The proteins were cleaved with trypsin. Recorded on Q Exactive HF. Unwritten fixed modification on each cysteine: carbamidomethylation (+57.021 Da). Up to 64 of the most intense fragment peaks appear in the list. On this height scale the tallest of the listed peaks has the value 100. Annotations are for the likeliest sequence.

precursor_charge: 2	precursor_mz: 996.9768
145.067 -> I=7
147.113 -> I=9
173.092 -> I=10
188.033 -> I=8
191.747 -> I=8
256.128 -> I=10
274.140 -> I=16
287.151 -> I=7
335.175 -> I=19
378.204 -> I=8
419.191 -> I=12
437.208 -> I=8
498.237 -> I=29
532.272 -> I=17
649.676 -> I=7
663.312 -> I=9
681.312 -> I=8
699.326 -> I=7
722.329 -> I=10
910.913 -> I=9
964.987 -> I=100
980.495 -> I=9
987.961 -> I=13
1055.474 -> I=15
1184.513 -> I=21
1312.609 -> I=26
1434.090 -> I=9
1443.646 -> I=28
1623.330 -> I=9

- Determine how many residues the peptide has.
  17 residues long.

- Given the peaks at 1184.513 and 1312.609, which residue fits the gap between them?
  Spacing 128.096 -> lysine (K), residue mass 128.095.

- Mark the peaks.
  147.11 -> y1; 335.18 -> y3; 498.24 -> y4; 1055.47 -> y9; 1184.51 -> y10; 1312.61 -> y11; 1443.65 -> y12; 722.33 -> y12^2; 910.91 -> y15^2; 173.09 -> b2; 274.14 -> b3; 437.21 -> b4; 256.13 -> b3-H2O; 419.19 -> b4-H2O; 532.27 -> b5-H2O; 663.31 -> b6-H2O; 987.96 -> parent-H2O^2; 378.20 -> internal-TYL

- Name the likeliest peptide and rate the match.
  TATYLMKEDNQTVYGMK, 99%

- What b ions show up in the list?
  b2, b3 and b4.

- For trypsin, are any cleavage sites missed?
  After K7; 1 in total.

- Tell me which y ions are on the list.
  y1, y3, y4, y9, y10, y11, y12 and y15.